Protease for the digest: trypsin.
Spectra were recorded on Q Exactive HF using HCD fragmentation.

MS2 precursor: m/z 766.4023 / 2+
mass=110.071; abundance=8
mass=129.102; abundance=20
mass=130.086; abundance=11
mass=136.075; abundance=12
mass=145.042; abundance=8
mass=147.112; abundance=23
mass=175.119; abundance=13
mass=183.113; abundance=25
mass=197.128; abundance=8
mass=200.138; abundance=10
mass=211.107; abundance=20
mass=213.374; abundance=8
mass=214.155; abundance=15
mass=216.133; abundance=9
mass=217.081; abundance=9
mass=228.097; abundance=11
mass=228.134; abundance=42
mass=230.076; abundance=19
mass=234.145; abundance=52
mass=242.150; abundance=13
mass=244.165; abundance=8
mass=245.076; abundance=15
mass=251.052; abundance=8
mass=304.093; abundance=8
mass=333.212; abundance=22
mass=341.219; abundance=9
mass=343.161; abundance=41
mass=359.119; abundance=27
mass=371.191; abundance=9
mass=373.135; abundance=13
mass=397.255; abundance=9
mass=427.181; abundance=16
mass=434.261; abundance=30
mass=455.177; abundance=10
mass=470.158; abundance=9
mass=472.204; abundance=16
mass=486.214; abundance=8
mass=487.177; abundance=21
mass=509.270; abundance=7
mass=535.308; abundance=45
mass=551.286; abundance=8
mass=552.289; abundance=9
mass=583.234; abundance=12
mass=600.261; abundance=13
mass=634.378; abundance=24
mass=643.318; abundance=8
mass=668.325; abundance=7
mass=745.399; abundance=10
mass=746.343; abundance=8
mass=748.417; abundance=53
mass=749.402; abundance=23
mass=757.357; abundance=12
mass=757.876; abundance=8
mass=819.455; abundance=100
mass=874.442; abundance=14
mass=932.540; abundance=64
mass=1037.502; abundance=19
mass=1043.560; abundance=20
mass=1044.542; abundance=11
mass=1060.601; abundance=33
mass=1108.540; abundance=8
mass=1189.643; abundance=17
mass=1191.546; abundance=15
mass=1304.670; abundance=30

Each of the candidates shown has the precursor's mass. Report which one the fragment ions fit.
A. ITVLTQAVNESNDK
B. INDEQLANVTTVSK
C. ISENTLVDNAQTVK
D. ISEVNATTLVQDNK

Answer: B (INDEQLANVTTVSK).

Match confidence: 99%
Fragment assignments: y1 147.112 | y2 234.145 | y3 333.212 | y4 434.261 | y5 535.308 | y6 634.378 | y7 748.417 | y8 819.455 | y9 932.540 | y10 1060.601 | y11 1189.643 | y12 1304.670 | b2 228.134 | b3 343.161 | b4 472.204 | b5 600.261 | y1-H2O 129.102 | y1-NH3 130.086 | y2-H2O 216.133 | b2-NH3 211.107 | b4-NH3 455.177 | b5-NH3 583.234 | a2 200.138 | QL-CO internal 214.155 | DE-CO internal 217.081 | ND internal 230.076 | QL internal 242.150 | DE internal 245.076 | NDE internal 359.119 | EQL internal 371.191 | DEQ internal 373.135 | NDEQ internal 487.177